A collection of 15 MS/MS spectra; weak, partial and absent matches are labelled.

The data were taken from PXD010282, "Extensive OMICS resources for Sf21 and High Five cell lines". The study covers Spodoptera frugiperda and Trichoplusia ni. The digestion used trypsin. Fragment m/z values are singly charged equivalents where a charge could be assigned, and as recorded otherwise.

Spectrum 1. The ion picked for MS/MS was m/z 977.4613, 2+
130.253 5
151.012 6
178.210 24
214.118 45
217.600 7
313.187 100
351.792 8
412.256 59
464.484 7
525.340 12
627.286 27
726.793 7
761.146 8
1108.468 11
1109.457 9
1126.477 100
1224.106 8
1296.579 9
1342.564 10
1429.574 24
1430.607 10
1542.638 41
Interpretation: (carb)-GLVVLSSEPGETDHNNDK (prob. 40%)
Ion assignments: {"y5": 627.29, "y10": 1126.48, "y12": 1342.56, "y13": 1429.57, "b2": 214.12, "b3": 313.19, "b4": 412.26, "b5": 525.34, "y10-H2O": 1108.47, "y10-NH3": 1109.46}

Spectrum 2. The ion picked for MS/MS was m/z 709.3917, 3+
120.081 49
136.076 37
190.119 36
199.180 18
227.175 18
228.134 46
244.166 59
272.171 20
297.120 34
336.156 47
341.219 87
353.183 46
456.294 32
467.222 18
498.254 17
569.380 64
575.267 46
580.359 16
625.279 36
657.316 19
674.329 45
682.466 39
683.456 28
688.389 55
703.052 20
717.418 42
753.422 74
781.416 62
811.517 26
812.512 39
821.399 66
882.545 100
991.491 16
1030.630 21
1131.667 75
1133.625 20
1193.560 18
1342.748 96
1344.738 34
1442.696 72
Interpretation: RVLM(ox)QHPDTFAEILAIPR via the M+3 peak (prob. 90%)
Modified residues: oxidation on M4; Chemical formula: C95H155N27O26S; Calculated mass: 2122.1357 Da; Organism: Trichoplusia ni
Ion assignments: {"y2": 272.17, "y4": 456.29, "y5": 569.38, "y6": 682.47, "y7": 811.52, "y8": 882.55, "y12": 1342.75, "b6": 781.42, "b2-NH3 2+": 120.08, "b5-CH4SO": 580.36, "b6-CH4SO": 717.42, "a6": 753.42}

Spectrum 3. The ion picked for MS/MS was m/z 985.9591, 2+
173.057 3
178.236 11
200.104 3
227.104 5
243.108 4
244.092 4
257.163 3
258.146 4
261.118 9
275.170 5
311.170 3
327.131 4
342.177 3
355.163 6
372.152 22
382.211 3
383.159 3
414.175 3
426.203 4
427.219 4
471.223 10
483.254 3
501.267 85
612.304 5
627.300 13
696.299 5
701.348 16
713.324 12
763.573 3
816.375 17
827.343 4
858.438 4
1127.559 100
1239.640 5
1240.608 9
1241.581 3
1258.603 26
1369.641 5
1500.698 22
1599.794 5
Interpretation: N(deam)GAQVNQMPTLDAEPEQK (prob. 98%)
Modified residues: deamidation on N1; Chemical formula: C81H131N23O32S; Calculated mass: 1969.9051 Da; Precursor mass error: -0.7 ppm; Organism: Trichoplusia ni
Ion assignments: {"y2": 275.17, "y4": 501.27, "y6": 701.35, "y7": 816.38, "y10": 1127.56, "y11": 1258.60, "y13": 1500.70, "y14": 1599.79, "b2": 173.06, "b3": 244.09, "b4": 372.15, "b5": 471.22, "b7": 713.32, "y2-H2O": 257.16, "y2-NH3": 258.15, "y4-H2O": 483.25, "y5-H2O": 612.30, "y11-H2O": 1240.61, "y11-NH3": 1241.58, "y12-NH3": 1369.64, "b7-NH3": 696.30, "b8-NH3": 827.34, "internal AQ": 200.10, "internal EP": 227.10, "internal NQ": 243.11, "internal QVN": 342.18, "internal PEQ": 355.16, "internal PTLD": 427.22, "internal PTLDAE": 627.30}

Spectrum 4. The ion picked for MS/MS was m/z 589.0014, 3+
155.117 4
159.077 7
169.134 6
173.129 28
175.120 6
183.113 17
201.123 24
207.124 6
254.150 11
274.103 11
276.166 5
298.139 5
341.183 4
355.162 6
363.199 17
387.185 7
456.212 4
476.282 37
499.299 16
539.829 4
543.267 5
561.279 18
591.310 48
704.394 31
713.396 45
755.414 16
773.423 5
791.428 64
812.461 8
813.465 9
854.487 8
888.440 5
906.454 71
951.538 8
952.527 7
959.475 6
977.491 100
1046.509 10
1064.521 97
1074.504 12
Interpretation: unknown

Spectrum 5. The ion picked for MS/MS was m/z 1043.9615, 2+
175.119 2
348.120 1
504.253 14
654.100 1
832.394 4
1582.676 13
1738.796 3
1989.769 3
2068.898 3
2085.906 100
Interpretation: SMEYLTEERDNVDGTGNR via the M+1 peak (prob. 60%)
Ion assignments: {"y1": 175.12, "y5": 504.25, "y8": 832.39, "y15": 1738.80, "b3": 348.12, "b13": 1582.68, "precursor": 2085.91}

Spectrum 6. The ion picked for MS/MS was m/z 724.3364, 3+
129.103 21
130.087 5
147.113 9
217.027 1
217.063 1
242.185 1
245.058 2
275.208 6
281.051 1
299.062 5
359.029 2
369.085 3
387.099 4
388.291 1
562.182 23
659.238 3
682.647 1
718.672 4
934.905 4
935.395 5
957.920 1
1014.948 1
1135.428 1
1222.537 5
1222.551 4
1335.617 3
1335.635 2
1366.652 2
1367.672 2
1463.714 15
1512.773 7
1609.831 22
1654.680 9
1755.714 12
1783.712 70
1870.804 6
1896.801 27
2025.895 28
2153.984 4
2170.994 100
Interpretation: M(ox)D(-h2o)STEPPYSESRFEEIKK (prob. 25%); alternatively M(ox)DST(-h2o)EPPYSESRFEEIKK (prob. 5%)
The fragments leave the site open.
Ion assignments for the leading candidate: {"y1": 147.11, "y2": 275.21, "y3": 388.29, "y12": 1512.77, "y13": 1609.83, "b2": 245.06, "b5": 562.18, "b6": 659.24, "b10": 1135.43, "b14": 1654.68, "b15": 1783.71, "b16": 1896.80, "y1-H2O": 129.10, "y1-NH3": 130.09, "a2": 217.06, "a15": 1755.71, "precursor": 2170.99, "internal IK": 242.19}

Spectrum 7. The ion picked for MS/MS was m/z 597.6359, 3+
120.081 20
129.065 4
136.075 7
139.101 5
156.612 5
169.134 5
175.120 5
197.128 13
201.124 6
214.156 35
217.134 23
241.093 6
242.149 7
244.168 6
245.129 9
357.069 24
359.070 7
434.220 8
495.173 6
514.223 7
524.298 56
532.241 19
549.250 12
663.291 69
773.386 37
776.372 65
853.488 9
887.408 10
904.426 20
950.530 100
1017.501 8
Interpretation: QIPGFTELQLNDQMR via the M+1 peak (prob. 99%)
Modified residues: none; Chemical formula: C77H124N22O25S; Calculated mass: 1788.8829 Da
Ion assignments: {"y1": 175.12, "y3": 434.22, "y4": 549.25, "y5": 663.29, "y6": 776.37, "y7": 904.43, "y8": 1017.50, "b2": 242.15, "b7": 773.39, "y7-NH3": 887.41, "a2": 214.16, "internal PGFTE": 532.24, "imm F": 120.08}

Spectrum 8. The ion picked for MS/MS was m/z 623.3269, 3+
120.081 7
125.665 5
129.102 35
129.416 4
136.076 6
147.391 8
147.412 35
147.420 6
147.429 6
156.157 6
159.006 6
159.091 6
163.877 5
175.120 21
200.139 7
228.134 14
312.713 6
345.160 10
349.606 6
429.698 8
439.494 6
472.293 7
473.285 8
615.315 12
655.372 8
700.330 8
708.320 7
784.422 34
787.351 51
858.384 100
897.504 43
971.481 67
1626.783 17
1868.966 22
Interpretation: KINLADELLAW(diox)QHER (prob. 85%)
Modified residues: dioxidation on W11; Chemical formula: C82H130N24O26; Calculated mass: 1866.9588 Da; Precursor mass error: +0.0 ppm
Ion assignments: {"y1": 175.12, "y5": 787.35, "y6": 858.38, "y6 2+": 429.70, "y7": 971.48, "y11 2+": 700.33, "y13": 1626.78, "b6": 655.37, "b7": 784.42, "b8": 897.50, "internal IN-CO": 200.14, "internal IN": 228.13, "imm W": 159.09}

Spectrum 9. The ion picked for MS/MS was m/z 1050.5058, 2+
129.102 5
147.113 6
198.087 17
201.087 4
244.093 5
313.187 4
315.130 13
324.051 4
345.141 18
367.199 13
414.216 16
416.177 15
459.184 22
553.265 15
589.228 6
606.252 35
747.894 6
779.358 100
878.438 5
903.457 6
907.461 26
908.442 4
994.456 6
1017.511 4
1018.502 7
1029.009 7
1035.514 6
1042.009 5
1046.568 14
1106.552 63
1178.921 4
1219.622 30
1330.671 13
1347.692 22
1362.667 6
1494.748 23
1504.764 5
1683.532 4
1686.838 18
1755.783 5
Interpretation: (carb)-TAENFFQLAQKPEGEGYK (prob. 90%)
Modified residues: carbamylation on the N-terminus; Chemical formula: C94H138N24O31; Calculated mass: 2098.9960 Da; Precursor mass error: +0.5 ppm; Organism: Trichoplusia ni
Ion assignments: {"y1": 147.11, "y3": 367.20, "y5": 553.27, "y7": 779.36, "y8": 907.46, "y9": 1035.51, "y10": 1106.55, "y11": 1219.62, "y12": 1347.69, "y13": 1494.75, "y13 2+": 747.89, "y15 2+": 878.44, "b3": 345.14, "b4": 459.18, "b5": 606.25, "b8": 994.46, "y1-H2O": 129.10, "y9-H2O": 1017.51, "y9-NH3": 1018.50, "y12-NH3": 1330.67, "b2-H2O": 198.09, "b5-NH3": 589.23, "precursor-NH3 2+": 1042.01, "internal AE": 201.09, "internal EN": 244.09, "internal QLA": 313.19, "internal AEN": 315.13}

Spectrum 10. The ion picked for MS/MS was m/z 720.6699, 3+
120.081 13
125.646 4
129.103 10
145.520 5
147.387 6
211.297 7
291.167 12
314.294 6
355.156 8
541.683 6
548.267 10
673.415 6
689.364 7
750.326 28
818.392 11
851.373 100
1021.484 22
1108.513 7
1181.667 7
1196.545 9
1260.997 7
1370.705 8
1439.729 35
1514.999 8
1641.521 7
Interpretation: TKSESGVEFSSGITSN(deam)QESGK (prob. 85%)
Modified residues: deamidation on N16; Chemical formula: C88H142N24O39; Calculated mass: 2158.9866 Da; Precursor mass error: +0.6 ppm; Organism: Trichoplusia ni
Ion assignments: {"y3": 291.17, "y5": 548.27, "y7": 750.33, "y8": 851.37, "y10": 1021.48, "y11": 1108.51, "b8": 818.39, "b12": 1196.55, "y1-H2O": 129.10, "imm F": 120.08}

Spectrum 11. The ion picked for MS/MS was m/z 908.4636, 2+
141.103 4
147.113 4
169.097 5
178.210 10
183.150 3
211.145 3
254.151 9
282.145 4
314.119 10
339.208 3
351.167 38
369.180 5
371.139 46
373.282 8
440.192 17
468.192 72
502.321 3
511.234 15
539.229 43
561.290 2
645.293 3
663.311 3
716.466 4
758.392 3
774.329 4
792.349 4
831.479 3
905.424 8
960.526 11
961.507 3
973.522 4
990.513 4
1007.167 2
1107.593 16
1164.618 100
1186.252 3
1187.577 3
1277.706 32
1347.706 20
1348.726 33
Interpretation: C(pyrocam)LGGPALGFEDTLELIK (prob. 70%)
Ion assignments: {"y1": 147.11, "y3": 373.28, "y4": 502.32, "y6": 716.47, "y7": 831.48, "y8": 960.53, "y9": 1107.59, "y10": 1164.62, "y11": 1277.71, "y12": 1348.73, "b3": 314.12, "b4": 371.14, "b5": 468.19, "b6": 539.23, "a6": 511.23, "internal PA-CO": 141.10, "internal PA": 169.10}

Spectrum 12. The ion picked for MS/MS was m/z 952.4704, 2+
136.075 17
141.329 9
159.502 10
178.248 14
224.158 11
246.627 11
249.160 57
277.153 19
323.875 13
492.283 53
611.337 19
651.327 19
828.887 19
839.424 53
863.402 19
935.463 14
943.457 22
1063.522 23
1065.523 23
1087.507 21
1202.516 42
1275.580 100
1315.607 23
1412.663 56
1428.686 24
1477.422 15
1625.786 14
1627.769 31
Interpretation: YIAQLLDSHPDHPFTK, carrying a sodium ion in place of a proton (+21.982 Da) at an undetermined site (prob. 90%)
Ion assignments: {"y4": 492.28, "y9": 1065.52, "y10": 1202.52, "y11": 1315.61, "y12": 1428.69, "y14": 1627.77, "b2": 277.15, "b7": 839.42, "b9": 1063.52, "b11": 1275.58, "b12": 1412.66, "b14 2+": 828.89, "y5-H2O": 611.34, "a2": 249.16, "precursor-H2O 2+": 943.46, "imm Y": 136.08}

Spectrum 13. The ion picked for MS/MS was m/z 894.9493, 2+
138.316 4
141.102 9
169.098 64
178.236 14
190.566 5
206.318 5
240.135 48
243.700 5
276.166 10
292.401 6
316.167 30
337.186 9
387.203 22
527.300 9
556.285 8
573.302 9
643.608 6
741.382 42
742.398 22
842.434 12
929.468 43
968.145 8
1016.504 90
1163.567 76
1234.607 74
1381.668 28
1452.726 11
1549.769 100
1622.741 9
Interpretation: PAAPAFAFSSTPAPAETR (prob. 99%)
Modified residues: none; Chemical formula: C81H121N21O25; Calculated mass: 1787.8842 Da; Precursor mass error: -0.1 ppm; Organism: Trichoplusia ni
Ion assignments: {"y2": 276.17, "y5": 573.30, "y7": 741.38, "y8": 842.43, "y9": 929.47, "y10": 1016.50, "y11": 1163.57, "y12": 1234.61, "y13": 1381.67, "y14": 1452.73, "y15": 1549.77, "b2": 169.10, "b3": 240.14, "b4": 337.19, "y3-H2O": 387.20, "a2": 141.10, "internal PAF": 316.17}

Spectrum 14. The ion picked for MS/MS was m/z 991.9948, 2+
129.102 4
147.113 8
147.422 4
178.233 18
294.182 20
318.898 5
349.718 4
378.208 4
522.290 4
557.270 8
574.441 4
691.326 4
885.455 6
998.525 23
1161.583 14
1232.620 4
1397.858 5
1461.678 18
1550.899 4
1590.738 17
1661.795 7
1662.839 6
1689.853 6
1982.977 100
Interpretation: TSRPN(deam)TNILYANDEVFK (prob. 90%)
Modified residues: deamidation on N5; Chemical formula: C87H135N23O30; Calculated mass: 1981.9745 Da; Precursor mass error: +0.3 ppm; Organism: Trichoplusia ni
Ion assignments: {"y1": 147.11, "y2": 294.18, "y4": 522.29, "b5": 557.27, "b8": 885.46, "b9": 998.53, "b10": 1161.58, "b11": 1232.62, "b13": 1461.68, "b14": 1590.74, "y1-H2O": 129.10, "precursor": 1982.98}

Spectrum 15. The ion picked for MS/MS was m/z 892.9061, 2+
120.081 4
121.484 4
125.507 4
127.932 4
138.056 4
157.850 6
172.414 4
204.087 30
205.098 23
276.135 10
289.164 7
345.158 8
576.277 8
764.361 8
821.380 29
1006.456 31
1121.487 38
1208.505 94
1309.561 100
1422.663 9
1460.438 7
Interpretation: FGASLTSN(deam)NAGTSTGEGGR (prob. 98%)
Modified residues: deamidation on N8; Chemical formula: C71H113N23O31; Calculated mass: 1783.7973 Da; Precursor mass error: +0.2 ppm; Organism: Trichoplusia ni
Ion assignments: {"y3": 289.16, "y6": 576.28, "y8": 764.36, "y9": 821.38, "y11": 1006.46, "y12": 1121.49, "y13": 1208.51, "y14": 1309.56, "y15": 1422.66, "b2": 205.10, "b3": 276.14, "b4-H2O": 345.16, "imm F": 120.08}